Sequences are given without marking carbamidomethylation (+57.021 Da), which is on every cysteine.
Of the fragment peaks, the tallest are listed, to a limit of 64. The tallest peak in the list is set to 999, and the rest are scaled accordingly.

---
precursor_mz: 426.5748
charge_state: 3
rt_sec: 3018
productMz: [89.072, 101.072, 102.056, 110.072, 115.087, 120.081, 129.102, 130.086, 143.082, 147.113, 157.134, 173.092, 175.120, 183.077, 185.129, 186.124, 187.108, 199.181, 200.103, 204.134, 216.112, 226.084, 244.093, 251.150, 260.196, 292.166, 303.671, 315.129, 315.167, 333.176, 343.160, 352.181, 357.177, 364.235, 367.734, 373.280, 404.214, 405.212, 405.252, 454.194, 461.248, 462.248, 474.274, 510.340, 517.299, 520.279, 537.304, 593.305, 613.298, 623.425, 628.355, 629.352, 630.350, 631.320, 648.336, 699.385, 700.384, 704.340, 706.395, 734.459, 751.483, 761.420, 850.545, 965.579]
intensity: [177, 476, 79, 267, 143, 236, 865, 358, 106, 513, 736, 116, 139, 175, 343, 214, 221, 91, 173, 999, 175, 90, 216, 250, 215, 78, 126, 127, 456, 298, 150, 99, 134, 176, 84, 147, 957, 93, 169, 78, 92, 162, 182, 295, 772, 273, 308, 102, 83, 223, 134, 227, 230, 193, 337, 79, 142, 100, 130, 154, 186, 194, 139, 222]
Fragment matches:
  147.113 y1 +K
  204.134 y2 +G
  333.176 y3 +E
  404.214 y4 +A
  517.299 y5 +L
  292.166 b2 +KY
  405.252 b3 +I
  520.279 b4 +D
  648.336 b5 +Q
  761.420 b6 +L
  129.102 y1-H2O
  130.086 y1-NH3
  186.124 y2-H2O
  187.108 y2-NH3
  315.167 y3-H2O
  357.177 int IDQ
  101.072 Q immonium
  102.056 E immonium
Peptide candidates:
- KYIDQLLAEGK: high, 99%
Modifications: none; Calculated mass: 1276.7027 Da; Intensity explained: 48%; Cleavages seen: 9 of 10; From protein: Glutamate--tRNA ligase (gltX, Q8DVX9); Residues whose order the peaks leave open: K1-Y2
Probable second peptide in the scan: LAQDVQLHLLK, charge 3, m/z 426.59; its peaks: b2 185.129, y2 260.196, y3 373.280, y4 510.340, y5 623.425, y6 751.483, y8 965.579

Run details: Sample organism: Streptococcus mutans serotype C. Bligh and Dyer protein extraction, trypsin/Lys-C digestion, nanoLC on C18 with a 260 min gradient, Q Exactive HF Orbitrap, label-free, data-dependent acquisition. Experimental condition: material: cytoplasmic membrane; medium: Terleckyj defined medium; genotype: wild type. The sample was digested using trypsin. Tandem mass spectra were obtained on Q Exactive HF.